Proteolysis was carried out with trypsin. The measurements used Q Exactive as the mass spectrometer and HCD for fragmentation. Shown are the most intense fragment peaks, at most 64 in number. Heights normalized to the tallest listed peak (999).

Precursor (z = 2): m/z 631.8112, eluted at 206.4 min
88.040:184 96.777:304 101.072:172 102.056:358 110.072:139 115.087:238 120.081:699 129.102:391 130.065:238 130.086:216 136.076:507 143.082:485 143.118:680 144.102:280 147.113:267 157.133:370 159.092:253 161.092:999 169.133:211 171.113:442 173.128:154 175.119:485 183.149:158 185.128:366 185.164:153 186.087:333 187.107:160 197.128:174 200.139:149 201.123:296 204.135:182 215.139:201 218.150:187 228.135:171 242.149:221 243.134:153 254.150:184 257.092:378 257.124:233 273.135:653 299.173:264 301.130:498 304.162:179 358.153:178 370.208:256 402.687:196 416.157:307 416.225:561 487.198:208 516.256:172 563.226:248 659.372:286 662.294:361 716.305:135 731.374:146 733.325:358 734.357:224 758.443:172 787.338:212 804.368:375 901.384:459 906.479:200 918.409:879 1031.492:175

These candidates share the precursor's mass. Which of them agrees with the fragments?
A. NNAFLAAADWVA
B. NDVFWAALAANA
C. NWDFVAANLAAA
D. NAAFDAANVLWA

The answer is NWDFVAANLAAA, option C.

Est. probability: 99%
Peaks accounted for: D immonium at 88.040; F immonium at 120.081; y2-H2O at 143.082; W immonium at 159.092; y2 at 161.092; int(VAA) at 242.149; int(AAN) at 257.124; a2 at 273.135; int(ANL) at 299.173; b2 at 301.130; int(AANL) at 370.208; b3 at 416.157; b4 at 563.226; b5 at 662.294; b6-NH3 at 716.305; b6 at 733.325; b7-NH3 at 787.338; b7 at 804.368; b8-NH3 at 901.384; b8 at 918.409; b9 at 1031.492